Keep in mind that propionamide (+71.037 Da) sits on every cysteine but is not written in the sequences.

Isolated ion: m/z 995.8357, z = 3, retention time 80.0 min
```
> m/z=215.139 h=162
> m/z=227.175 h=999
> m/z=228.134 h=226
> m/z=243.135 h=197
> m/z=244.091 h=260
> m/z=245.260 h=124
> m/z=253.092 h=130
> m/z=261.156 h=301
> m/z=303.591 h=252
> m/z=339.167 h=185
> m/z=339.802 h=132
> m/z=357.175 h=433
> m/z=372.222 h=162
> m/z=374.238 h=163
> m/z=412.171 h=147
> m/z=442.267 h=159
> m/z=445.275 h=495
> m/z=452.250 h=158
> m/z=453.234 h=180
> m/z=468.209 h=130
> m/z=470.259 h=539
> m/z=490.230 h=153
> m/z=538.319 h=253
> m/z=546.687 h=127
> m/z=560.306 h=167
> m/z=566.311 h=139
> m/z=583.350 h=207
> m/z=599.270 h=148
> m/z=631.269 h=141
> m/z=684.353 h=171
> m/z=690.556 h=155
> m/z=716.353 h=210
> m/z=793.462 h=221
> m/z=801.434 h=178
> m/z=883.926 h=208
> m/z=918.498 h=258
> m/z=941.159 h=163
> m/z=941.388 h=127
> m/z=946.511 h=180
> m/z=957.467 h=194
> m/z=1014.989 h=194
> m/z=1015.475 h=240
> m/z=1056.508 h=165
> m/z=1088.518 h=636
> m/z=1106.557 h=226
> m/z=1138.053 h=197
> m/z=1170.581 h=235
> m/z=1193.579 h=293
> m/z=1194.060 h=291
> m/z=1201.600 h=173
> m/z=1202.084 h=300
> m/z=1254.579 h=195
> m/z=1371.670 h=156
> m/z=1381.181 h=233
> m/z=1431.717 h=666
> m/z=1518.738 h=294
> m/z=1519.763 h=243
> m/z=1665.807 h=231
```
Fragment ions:
261.156  y2 +NK
374.238  y3 +L
445.275  y4 +A
560.306  y5 +D
801.434  y7 +QL
1431.717  y12
716.353  y12^2
1518.738  y13 +S
1665.807  y14 +F
883.926  y15^2 +T
957.467  y16^2 +F
1014.989  y17^2 +D
1088.518  y18^2 +F
1138.053  y19^2 +V
1202.084  y20^2 +Q
227.175  b2 +IL
470.259  b4 +EN
583.350  b5 +I
1193.579  y20-NH3^2
1371.670  y23-NH3^2
452.250  b4-H2O
453.234  b4-NH3
566.311  b5-NH3
442.267  a4
215.139  int LE-CO
228.134  int NI
243.135  int LE
244.091  int EN
339.167  int LEN-H2O
357.175  int LEN
490.230  int QVFD
Peptide call: ILENIQVFDFTFSPEEM(+15.99)KQLDALNK
Reliability: confident, 99%
Modified residues: oxidation on M17
Elemental formula: C135H209N31O43S
Theoretical neutral mass: 2984.4841 Da
Share of listed intensity explained: 64%
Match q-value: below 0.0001
Protein match: Aldo-keto reductase family 1 member A1 (AKR1A1, Q3ZCJ2)
Protein positions: 270-294
Protein's organism: Bos taurus
Precursor neutral mass: 2984.485 Da
Order taken from the database: E3-N4, P14-K18, Q19-L20, N24-K25

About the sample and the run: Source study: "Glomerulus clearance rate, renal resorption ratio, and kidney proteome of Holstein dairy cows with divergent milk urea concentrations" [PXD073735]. The sample was obtained from Bos taurus. Protein cleavage by trypsin. Measured on Q Exactive HF.